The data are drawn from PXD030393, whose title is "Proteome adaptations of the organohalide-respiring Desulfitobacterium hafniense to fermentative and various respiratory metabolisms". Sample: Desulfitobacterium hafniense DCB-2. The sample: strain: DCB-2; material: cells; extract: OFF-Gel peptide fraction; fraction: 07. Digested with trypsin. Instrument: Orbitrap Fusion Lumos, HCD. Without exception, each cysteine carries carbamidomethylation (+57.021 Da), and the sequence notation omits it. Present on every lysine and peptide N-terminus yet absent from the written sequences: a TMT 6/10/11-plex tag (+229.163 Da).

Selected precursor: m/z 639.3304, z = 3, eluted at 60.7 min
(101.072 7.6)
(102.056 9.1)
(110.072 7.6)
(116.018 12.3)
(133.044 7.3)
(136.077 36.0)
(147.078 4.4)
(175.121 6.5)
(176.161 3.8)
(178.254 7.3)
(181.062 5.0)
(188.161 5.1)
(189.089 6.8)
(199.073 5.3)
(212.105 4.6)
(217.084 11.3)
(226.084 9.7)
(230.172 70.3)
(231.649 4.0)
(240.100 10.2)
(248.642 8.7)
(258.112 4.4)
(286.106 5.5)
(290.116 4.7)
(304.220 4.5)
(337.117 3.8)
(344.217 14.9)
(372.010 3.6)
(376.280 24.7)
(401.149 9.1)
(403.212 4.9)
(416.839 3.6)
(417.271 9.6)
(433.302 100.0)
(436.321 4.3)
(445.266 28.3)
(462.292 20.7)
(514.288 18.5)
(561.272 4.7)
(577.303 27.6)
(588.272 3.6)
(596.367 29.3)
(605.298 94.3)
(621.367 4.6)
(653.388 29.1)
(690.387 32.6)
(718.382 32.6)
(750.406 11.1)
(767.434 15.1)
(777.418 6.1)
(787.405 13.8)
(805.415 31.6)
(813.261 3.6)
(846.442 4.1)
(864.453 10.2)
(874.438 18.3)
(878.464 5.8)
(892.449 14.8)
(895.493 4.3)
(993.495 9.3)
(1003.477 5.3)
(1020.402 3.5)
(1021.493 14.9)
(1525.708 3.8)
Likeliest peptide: NTCISSEQNGYGK
Chance of being right: 0.99
Runners-up: nothing close
Modifications: only the fixed ones
Monoisotopic mass: 1914.9511 Da
Mass error: +9.5 ppm
Intensity explained: 80%
Bond coverage: 12 of 12
Measured neutral mass: 1914.969 Da
Explained peaks: 101.072 (imm. Q) | 102.056 (imm. E) | 133.044 (imm. C(cam)) | 136.077 (imm. Y) | 189.089 (int. SE-CO) | 199.073 (int. SE-H2O) | 217.084 (int. SE) | 230.172 (tag ion) | 240.100 (int. EQ-H2O) | 258.112 (int. EQ) | 344.217 (b1) | 376.280 (y1) | 417.271 (a2) | 433.302 (y2) | 445.266 (b2) | 577.303 (a3) | 588.272 (b3-NH3) | 596.367 (y3) | 605.298 (b3) | 653.388 (y4) | 690.387 (a4) | 718.382 (b4) | 750.406 (y5-NH3) | 767.434 (y5) | 777.418 (a5) | 787.405 (b5-H2O) | 805.415 (b5) | 864.453 (a6) | 874.438 (b6-H2O) | 878.464 (y6-NH3) | 892.449 (b6) | 895.493 (y6) | 993.495 (a7) | 1003.477 (b7-H2O) | 1021.493 (b7)